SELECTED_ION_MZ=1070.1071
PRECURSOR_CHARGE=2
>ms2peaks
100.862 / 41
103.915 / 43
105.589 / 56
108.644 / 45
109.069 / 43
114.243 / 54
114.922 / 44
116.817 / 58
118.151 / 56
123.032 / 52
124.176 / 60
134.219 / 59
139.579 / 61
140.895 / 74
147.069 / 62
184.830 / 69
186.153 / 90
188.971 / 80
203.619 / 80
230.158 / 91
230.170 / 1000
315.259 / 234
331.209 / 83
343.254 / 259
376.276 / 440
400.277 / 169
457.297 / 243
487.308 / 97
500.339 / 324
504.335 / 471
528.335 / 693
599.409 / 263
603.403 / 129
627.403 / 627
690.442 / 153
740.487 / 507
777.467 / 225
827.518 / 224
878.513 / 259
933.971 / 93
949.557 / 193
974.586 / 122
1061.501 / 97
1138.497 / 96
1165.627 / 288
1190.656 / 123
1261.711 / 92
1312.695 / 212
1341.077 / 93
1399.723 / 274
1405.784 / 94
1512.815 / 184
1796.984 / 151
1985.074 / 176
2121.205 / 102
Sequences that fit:
* (tmt)-LGGAVLSFSEATSSVQK(tmt), probability 0.99
Theoretical neutral mass: 2138.1989 Da; Explained intensity: 78%; Bond coverage: 15 of 16; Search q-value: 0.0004; From protein: Multifunctional protein CAD (CAD, A0A8C0MFG4); Observed mass: 2138.200 Da; Order not fixed by the main ion series: S9-E10
Peak annotations:
* 230.170 = whole tag
* 315.259 = a(1)
* 343.254 = b(1)
* 376.276 = y(1)
* 400.277 = b(2)
* 457.297 = b(3)
* 487.308 = y(2)-NH3
* 500.339 = a(4)
* 504.335 = y(2)
* 528.335 = b(4)
* 599.409 = a(5)
* 603.403 = y(3)
* 627.403 = b(5)
* 690.442 = y(4)
* 740.487 = b(6)
* 777.467 = y(5)
* 827.518 = b(7)
* 878.513 = y(6)
* 949.557 = y(7)
* 974.586 = b(8)
* 1165.627 = y(9)
* 1190.656 = b(10)
* 1261.711 = b(11)
* 1312.695 = y(10)
* 1399.723 = y(11)
* 1512.815 = y(12)

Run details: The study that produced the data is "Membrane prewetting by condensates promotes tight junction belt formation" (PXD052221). Sampled organism(s): Canis lupus familiaris. The protease here was trypsin. These spectra were measured on Orbitrap Fusion Lumos.